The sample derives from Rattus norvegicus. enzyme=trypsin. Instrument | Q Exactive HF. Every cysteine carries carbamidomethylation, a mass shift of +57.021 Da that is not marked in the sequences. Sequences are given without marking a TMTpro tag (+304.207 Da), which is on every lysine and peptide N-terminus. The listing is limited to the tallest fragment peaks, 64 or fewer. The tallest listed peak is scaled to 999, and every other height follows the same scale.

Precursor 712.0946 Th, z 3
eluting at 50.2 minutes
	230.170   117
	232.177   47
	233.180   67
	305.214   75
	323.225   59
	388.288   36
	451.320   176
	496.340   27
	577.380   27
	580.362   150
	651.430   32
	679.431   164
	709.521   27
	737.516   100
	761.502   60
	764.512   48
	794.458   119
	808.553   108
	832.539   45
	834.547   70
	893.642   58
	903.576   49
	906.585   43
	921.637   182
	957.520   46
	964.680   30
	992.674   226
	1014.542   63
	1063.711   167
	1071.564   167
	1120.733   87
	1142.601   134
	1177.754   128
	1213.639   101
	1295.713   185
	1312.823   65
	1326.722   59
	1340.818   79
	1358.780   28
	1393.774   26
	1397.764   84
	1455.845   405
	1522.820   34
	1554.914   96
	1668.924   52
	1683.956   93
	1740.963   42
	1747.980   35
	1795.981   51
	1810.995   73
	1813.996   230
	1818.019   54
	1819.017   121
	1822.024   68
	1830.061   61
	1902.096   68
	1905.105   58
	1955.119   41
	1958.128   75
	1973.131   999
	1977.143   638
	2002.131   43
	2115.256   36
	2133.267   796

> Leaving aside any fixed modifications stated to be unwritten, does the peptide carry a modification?
No, nothing to report.

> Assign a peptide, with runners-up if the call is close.
- KALAAGGYDVEK - 0.99

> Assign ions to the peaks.
305.214  intact tag
451.320  y1
580.362  y2
679.431  y3
709.521  a1
737.516  b1
794.458  y4
808.553  b2
893.642  a3
921.637  b3
957.520  y5
964.680  a4
992.674  b4
1014.542  y6
1063.711  b5
1071.564  y7
1120.733  b6
1142.601  y8
1177.754  b7
1213.639  y9
1312.823  a8
1326.722  y10
1340.818  b8
1397.764  y11
1455.845  b9
1554.914  b10
1683.956  b11

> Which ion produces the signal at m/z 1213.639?
m/z 1213.639, ion y9, the last 9 residues (AAGGYDVEK), charge 1+.

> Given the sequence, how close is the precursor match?
The calculated m/z is 712.0945, so the error is +0.2 ppm.

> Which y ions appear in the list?
y1, y2, y3, y4, y5, y6, y7, y8, y9, y10 and y11.